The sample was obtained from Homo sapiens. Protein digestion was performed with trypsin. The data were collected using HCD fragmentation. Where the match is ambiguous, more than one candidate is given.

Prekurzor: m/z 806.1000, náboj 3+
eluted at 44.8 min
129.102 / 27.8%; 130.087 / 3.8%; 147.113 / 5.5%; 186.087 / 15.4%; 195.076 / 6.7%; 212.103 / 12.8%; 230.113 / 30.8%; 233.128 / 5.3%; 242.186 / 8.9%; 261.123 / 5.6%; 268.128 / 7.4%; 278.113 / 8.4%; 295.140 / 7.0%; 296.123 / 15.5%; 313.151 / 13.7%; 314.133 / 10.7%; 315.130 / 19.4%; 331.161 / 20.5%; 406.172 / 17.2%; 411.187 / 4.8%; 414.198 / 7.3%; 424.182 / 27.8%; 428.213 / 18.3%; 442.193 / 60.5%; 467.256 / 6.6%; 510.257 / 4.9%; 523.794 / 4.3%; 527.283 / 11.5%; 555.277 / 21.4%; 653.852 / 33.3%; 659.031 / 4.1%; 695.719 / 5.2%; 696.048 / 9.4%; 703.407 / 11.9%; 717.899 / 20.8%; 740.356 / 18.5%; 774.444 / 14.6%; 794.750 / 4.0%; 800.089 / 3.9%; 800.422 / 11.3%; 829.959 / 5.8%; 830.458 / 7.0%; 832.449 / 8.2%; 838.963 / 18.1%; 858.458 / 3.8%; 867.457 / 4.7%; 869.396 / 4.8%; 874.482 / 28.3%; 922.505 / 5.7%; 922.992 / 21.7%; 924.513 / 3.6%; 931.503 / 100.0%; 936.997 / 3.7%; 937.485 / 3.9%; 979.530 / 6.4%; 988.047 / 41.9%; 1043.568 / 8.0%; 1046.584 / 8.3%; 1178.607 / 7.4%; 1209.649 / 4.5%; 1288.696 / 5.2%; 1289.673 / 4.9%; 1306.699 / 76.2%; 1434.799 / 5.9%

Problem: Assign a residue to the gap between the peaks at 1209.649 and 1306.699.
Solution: gap=97.050; residue=proline (P); residue mass=97.053

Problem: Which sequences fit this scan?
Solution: [-17.0265]-QTTQINAELKPYITEGRITEK
Confidence in the match: 99%

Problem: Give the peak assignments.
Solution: y1-H2O 129.102, y1-NH3 130.087, y1 147.113, internal NA 186.087, b2-H2O 195.076, internal TQ-H2O 212.103, internal TQ 230.113, internal PY-CO 233.128, internal LK 242.186, internal PY 261.123, b3-H2O 296.123, internal TTQ-H2O 313.151, b3 314.133, internal NAE 315.130, internal TTQ 331.161, a4 414.198, b4-H2O 424.182, internal INAE 428.213, b4 442.193, y8^2+ 467.256, y9^2+ 523.794, a5 527.283, b5 555.277, y11^2+ 653.852, y6 703.407, y12^2+ 717.899, b7 740.356, y13^2+ 774.444, p-H2O^3+ 800.089, p-NH3^3+ 800.422, y14-H2O^2+ 829.959, y14-NH3^2+ 830.458, y7 832.449, y14^2+ 838.963, b8 869.396, y15^2+ 874.482, y16-H2O^2+ 922.505, y16-NH3^2+ 922.992, y16^2+ 931.503, y17-NH3^2+ 979.530, y17^2+ 988.047, y18-NH3^2+ 1043.568, y9 1046.584, y10 1209.649, y11-H2O 1288.696, y11-NH3 1289.673, y11 1306.699, y12 1434.799